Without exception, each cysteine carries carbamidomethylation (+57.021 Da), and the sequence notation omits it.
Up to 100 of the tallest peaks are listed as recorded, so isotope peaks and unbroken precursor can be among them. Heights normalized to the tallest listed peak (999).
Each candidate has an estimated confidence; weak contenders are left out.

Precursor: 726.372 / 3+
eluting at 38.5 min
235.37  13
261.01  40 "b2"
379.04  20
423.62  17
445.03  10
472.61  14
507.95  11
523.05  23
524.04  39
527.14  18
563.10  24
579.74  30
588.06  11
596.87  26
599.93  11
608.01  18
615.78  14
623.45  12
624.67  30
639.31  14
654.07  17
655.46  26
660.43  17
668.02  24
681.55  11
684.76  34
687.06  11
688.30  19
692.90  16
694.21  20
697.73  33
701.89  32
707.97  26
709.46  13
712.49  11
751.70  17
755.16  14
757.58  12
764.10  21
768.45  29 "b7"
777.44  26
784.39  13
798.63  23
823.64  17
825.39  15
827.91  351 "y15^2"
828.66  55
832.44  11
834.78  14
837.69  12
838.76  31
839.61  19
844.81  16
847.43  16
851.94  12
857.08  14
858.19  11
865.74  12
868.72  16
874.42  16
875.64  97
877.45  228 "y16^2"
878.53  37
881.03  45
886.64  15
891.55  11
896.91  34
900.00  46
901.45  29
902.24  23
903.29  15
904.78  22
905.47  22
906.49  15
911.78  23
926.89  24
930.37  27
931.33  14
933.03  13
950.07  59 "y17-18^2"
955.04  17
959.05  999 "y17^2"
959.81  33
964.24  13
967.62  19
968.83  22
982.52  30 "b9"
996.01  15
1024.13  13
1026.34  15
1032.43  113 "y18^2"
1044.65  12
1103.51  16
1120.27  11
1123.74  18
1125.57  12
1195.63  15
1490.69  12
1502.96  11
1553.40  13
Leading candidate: LFYVTSGDVSLIM(ox)KETTEK [fairly high, 90%]
Modifications: oxidation on M13; Chemical formula: C97H157N21O33S; Intensity explained: 50%; From protein: Helix-turn-helix protein (C8U37_104135, A0A2T5INV2); Position in protein: 38-56; Stretches of unproven order: T5-G7, D8-V9, S10-K19

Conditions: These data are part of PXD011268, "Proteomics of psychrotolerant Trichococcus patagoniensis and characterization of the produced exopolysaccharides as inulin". The sample under study is from Trichococcus patagoniensis. Sample details: strain: DSM 18806T; material: cells; treatment: growth at 30 °C; extract: French press lysate, in-gel tryptic digest; fraction: gel slice c. The enzyme used for digestion was trypsin. The instrument was LTQ Orbitrap, and the fragmentation method was CID. Low-resolution MS/MS; allow 0.5 m/z on fragment masses.